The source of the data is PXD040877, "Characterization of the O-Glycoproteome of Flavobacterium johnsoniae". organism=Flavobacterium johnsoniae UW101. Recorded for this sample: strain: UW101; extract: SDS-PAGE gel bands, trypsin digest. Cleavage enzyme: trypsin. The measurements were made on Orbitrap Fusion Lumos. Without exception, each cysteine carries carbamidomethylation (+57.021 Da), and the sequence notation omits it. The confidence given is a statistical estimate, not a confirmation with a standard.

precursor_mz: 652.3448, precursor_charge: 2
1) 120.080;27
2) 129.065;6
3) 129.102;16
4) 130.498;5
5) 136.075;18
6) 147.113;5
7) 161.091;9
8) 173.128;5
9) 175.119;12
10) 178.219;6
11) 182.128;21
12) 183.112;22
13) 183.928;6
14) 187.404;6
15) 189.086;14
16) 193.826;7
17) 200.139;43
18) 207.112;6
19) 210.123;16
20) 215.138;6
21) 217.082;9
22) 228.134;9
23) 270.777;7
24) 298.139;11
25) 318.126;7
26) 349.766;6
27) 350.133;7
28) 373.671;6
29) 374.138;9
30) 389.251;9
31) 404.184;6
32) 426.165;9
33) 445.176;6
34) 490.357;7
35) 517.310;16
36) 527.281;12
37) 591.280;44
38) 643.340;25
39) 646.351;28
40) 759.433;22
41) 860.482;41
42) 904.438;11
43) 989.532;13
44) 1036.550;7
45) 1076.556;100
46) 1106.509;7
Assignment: QVSETLEQTLR
Confidence: 99%
Mass error: -2.2 ppm; Share of listed intensity explained: 54%; Backbone bonds with an ion: 8 of 10; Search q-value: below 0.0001; Protein match: Glycosidase (Fjoh_0171, A5FNK7); Position in protein: 45-55; Species: Flavobacterium johnsoniae; Precursor neutral mass: 1302.675 Da
Peak identities: y1+ 175.119 | y3+ 389.251 | y4+ 517.310 | y5+ 646.351 | y6+ 759.433 | y7+ 860.482 | y8+ 989.532 | y9+ 1076.556 | b2+ 228.134 | b2-H2O+ 210.123 | b3-NH3+ 298.139 | a2+ 200.139 | prec-H2O++ 643.340 | internal-SE-CO 189.086 | internal-TL 215.138 | internal-SE 217.082